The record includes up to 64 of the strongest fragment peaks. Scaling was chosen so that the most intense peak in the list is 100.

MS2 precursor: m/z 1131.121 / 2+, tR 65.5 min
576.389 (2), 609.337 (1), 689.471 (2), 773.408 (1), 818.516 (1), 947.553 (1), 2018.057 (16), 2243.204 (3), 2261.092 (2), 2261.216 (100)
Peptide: VLLLHLEEGKDLEYHLDPK
Match confidence: probable, 90%
Theoretical neutral mass: 2260.2103 Da | Bond coverage: 6 of 18 | Source protein: Unconventional myosin-Va (MYO5A, Q9Y4I1) | Location: 37-55 | Organism: Homo sapiens | Stretches of unproven order: V1-H5, G9-Y14, H15-D17, P18-K19
Fragment annotation: [(2261.216, "parent"), (2018.057, "b_17"), (576.389, "b_5"), (689.471, "b_6"), (947.553, "b_8"), (609.337, "y_5"), (818.516, "b_7")]

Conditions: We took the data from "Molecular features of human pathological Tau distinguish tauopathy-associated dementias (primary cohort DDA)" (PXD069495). The biological material was derived from Homo sapiens. The sample: material: cerebral cortex; clinical group: chronic traumatic encephalopathy; extract: sarkosyl-insoluble fraction. Protease for the digest: trypsin. The instrument was timsTOF Pro.